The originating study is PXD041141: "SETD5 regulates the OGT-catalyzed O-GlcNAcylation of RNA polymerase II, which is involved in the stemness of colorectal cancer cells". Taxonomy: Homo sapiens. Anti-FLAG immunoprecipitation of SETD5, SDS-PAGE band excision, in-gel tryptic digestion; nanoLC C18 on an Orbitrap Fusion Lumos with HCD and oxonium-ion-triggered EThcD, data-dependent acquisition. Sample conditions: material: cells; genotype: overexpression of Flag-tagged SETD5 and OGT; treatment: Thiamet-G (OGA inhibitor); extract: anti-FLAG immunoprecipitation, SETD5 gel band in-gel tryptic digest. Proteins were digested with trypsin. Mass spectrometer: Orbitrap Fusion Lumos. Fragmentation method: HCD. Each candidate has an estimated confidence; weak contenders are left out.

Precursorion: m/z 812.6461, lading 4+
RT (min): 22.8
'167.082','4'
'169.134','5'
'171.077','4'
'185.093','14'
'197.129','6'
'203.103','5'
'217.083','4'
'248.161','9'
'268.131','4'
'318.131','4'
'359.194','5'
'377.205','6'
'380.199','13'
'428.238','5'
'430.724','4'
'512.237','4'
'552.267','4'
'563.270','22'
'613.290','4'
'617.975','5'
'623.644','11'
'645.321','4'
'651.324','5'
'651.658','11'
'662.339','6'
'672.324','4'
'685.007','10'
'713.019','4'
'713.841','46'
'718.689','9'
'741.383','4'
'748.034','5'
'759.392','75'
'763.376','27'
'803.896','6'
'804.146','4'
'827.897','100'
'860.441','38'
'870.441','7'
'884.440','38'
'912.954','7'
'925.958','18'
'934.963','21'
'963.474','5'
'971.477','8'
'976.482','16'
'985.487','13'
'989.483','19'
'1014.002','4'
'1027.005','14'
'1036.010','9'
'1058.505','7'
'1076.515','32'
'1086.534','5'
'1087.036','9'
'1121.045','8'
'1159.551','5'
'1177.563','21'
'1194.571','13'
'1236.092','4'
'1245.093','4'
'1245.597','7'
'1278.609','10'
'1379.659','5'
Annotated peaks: 248.161 (y2+) | 377.205 (y3+) | 563.270 (y5+) | 662.339 (y6+) | 759.392 (y7+) | 380.199 (y7++) | 860.441 (y8+) | 430.724 (y8++) | 989.483 (y9+) | 1076.515 (y10+) | 1177.563 (y11+) | 1278.609 (y12+) | 1379.659 (y13+) | 428.238 (b3+) | 713.841 (b12++) | 763.376 (b13++) | 827.897 (b14++) | 552.267 (b14+++) | 884.440 (b15++) | 934.963 (b16++) | 623.644 (b16+++) | 985.487 (b17++) | 1036.010 (b18++) | 1086.534 (b19++) | 1194.571 (b21++) | 1245.093 (b22++) | 359.194 (y3-H2O+) | 741.383 (y7-H2O+) | 971.477 (y9-H2O+) | 1058.505 (y10-H2O+) | 1159.551 (y11-H2O+) | 925.958 (b16-H2O++) | 976.482 (b17-H2O++) | 1027.005 (b18-H2O++) | 1121.045 (b20-H2O++) | 1236.092 (b22-H2O++) | 169.134 (int PV-CO) | 185.093 (int TT-H2O) | 197.129 (int PV) | 203.103 (int TT) | 217.083 (int SE) | 318.131 (int TSE) | 512.237 (int PVGEE) | 613.290 (int PVGEET) | 1087.036 (b19++ M+1) | 1245.597 (b22++ M+1)
Proposed peptides:
- RRDQPLEQSNSDVEITTTTSETPVGEETK, probability 99%
Elemental formula: C132H219N39O56 | Share of listed intensity explained: 87% | Backbone bonds with an ion: 16 of 28 | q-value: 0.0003 | Residues the ladder does not order: R1-D3, Q4-D12, G25-E26, T28-K29